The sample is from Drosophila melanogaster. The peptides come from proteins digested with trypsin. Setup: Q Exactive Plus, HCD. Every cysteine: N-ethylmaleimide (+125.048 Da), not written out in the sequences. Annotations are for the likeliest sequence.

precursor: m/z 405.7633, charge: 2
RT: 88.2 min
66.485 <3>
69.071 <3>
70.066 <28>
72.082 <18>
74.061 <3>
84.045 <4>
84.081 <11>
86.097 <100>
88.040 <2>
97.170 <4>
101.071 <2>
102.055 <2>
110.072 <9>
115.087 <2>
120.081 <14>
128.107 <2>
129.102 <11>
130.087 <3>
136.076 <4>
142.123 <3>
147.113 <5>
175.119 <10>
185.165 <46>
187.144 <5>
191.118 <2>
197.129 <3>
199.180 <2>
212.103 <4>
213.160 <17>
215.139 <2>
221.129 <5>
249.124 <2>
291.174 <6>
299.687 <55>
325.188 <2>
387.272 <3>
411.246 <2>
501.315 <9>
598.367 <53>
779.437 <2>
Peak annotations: 70.066 = imm P | 72.082 = imm V | 86.097 = imm L/I | 175.119 = y1 | 185.165 = a2 | 197.129 = VP internal | 212.103 = PN internal | 213.160 = b2 | 291.174 = y5-NH3++ | 299.687 = y5++ | 325.188 = PNL internal | 387.272 = y3 | 501.315 = y4 | 598.367 = y5
Top hit: IVPNLVR - 0.80
Measured neutral mass: 809.512 Da